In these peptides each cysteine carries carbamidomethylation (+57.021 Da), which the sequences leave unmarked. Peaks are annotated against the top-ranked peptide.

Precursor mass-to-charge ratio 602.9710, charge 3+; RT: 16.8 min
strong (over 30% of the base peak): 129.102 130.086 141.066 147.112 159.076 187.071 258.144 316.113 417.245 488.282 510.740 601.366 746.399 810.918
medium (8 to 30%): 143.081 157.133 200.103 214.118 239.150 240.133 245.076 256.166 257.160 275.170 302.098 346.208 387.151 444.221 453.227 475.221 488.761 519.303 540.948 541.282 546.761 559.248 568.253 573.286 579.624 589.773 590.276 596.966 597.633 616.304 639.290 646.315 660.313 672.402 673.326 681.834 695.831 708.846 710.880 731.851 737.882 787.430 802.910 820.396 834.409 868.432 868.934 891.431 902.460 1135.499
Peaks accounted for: 129.102 y1-18 | 130.086 y1-17 | 143.081 internal-AA | 147.112 y1 | 159.076 a2 | 187.071 b2 | 200.103 internal-AQ | 214.118 internal-AAA | 245.076 internal-DE | 256.166 internal-ALA | 257.160 y2-18 | 258.144 y2-17 | 275.170 y2 | 302.098 internal-ADD | 316.113 b3 | 346.208 y3 | 387.151 b4 | 417.245 y4 | 444.221 b8-18^2 | 453.227 b8^2 | 488.282 y5 | 510.740 b9^2 | 519.303 internal-AYRK | 540.948 y15^3 | 541.282 y15^3 isotope | 559.248 b10-18^2 | 568.253 b10^2 | 596.966 parent-18^3 | 601.366 y6 | 660.313 b12^2 | 672.402 y7 | 695.831 b13^2 | 710.880 y13^2 | 737.882 y14-17^2 | 746.399 y14^2 | 787.430 y8 | 810.918 y15^2 | 834.409 b7 | 868.432 y16^2 | 868.934 y16^2 isotope | 902.460 y9 | 1135.499 b10
Candidate sequences: {"ADEAYRKADDALAAAQK": "almost certain, 99%"}
Modified residues: none | Molecular formula: C76H123N23O28 | Precursor mass error: +0.2 ppm | Share of listed intensity explained: 77% | Bond coverage: 14 of 16 | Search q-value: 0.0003

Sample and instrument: The protease used was trypsin. Which instrument? Orbitrap Astral.